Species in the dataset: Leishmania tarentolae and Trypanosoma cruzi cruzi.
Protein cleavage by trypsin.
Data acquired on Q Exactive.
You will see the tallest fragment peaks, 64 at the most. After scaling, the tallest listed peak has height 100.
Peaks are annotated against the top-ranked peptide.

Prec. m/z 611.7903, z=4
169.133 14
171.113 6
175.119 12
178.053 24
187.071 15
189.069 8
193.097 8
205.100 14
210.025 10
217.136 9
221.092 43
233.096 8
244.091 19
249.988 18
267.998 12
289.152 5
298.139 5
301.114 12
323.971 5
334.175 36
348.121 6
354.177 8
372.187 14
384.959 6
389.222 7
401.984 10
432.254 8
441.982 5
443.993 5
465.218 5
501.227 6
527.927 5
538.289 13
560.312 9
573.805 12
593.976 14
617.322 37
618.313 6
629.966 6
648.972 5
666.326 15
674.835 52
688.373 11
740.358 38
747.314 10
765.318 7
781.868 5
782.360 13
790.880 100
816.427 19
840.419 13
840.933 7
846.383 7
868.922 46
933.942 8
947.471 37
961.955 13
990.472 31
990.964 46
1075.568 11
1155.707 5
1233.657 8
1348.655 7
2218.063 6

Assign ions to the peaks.
175.119: y1 +R, 432.254: y3 +KE, 560.312: y4 +Q, 688.373: y5 +Q, 816.427: y6 +Q, 947.471: y7 +M, 1075.568: y8 +K, 538.289: y8++, 573.805: y9++ +A, 617.322: y10++ +S, 1348.655: y11 +D, 674.835: y11++, 740.358: y12++ +M, 790.880: y13++ +T, 840.419: y14++ +V, 868.922: y15++ +G, 961.955: y17++ +GE, 990.472: y18++ +G, 221.092: b2 +YG, 334.175: b3 +L, 465.218: b4 +M, 765.318: b8, 666.326: y11-NH3++, 781.868: y13-H2O++, 782.360: y13-NH3++, 747.314: b8-H2O, 846.383: b9-H2O, 193.097: a2, 171.113: int(GL), 187.071: int(GE), 189.069: int(MG), 205.100: int(TM-CO), 233.096: int(TM), 244.091: int(GGE), 301.114: int(GGEG), 348.121: int(TMD)

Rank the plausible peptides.
YGLMGGEGVTMDSAKMQQQKER (confidence 99%)